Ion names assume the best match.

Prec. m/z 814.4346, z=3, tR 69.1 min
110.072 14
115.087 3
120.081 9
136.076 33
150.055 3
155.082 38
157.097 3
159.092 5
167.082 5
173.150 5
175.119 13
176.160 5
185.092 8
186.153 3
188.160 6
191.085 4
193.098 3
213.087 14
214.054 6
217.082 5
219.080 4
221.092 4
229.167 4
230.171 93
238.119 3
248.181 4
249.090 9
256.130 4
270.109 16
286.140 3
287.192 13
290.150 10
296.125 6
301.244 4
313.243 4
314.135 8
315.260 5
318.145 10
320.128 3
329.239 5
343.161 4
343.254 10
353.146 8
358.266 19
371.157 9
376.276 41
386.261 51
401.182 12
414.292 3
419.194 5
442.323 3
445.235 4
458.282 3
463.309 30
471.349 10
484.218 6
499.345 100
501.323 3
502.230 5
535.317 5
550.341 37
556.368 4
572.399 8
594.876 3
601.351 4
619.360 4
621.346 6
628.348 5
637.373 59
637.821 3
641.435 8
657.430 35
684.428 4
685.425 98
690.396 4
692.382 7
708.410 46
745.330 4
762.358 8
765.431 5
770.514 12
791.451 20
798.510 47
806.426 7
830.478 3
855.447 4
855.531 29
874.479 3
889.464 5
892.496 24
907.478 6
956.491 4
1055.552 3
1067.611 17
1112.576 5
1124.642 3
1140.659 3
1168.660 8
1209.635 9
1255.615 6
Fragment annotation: b3 = 499.345 | b4 = 685.425 | whole tag = 230.171 | y4 = 637.373 | b2 = 386.261 | b5 = 798.510 | y5 = 708.410 | y1 = 376.276 | int(GP) = 155.082 | y3 = 550.341 | a4 = 657.430 | imm(Y) = 136.076 | y2 = 463.309 | b6 = 855.531 | y7-CH4SO = 892.496 | y6-CH4SO = 791.451 | a2 = 358.266 | b8 = 1067.611 | int(GPD) = 270.109 | int(PD) = 213.087 | b1 = 287.192 | a5 = 770.514 | a3 = 471.349 | int(PGY) = 318.145 | y10-CH4SO = 1209.635 | int(TM(+15.99)) = 249.090 | int(GPDT) = 371.157 | int(PDT) = 314.135 | int(PD-CO) = 185.092 | b9 = 1168.660 | y10-H2O = 1255.615 | int(PDT-H2O) = 296.125 | imm(W) = 159.092 | int(TPGY) = 419.194 | y9-CH4SO = 1112.576 | int(DT) = 217.082 | int(M(+15.99)A) = 219.080 | y6 = 855.447 | int(GY) = 221.092 | int(TPG) = 256.130 | y5-H2O = 690.396 | y4-H2O = 619.360 | y7 = 956.491 | int(M(+15.99)A-CO) = 191.085 | int(GY-CO) = 193.098 | int(TPG-H2O) = 238.119 | a9 = 1140.659 | int(TM(+15.99)A) = 320.128 | y8-CH4SO = 1055.552
Interpretation: (+229.16)-GVLWIGPDTPGYTM(+15.99)ASSSK(+229.16) [99%]
Modifications: a TMT 6/10/11-plex tag on the N-terminus, oxidation on M14 and a TMT 6/10/11-plex tag on K19
Chemical formula: C104[13C]8H175N23[15N]2O33S
Calculated monoisotopic mass: 2440.2714 Da
Share of listed intensity explained: 79%
Backbone bonds with an ion: 15 of 18
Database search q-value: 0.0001
Observed mass: 2440.282 Da
Stretches of unproven order: P7-D8, P10-Y12

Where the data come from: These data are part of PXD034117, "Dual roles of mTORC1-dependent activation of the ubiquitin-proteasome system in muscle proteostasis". Source organism: Mus musculus. Sample details: material: skeletal muscle. Digest: trypsin. Spectra were acquired on Q Exactive HF.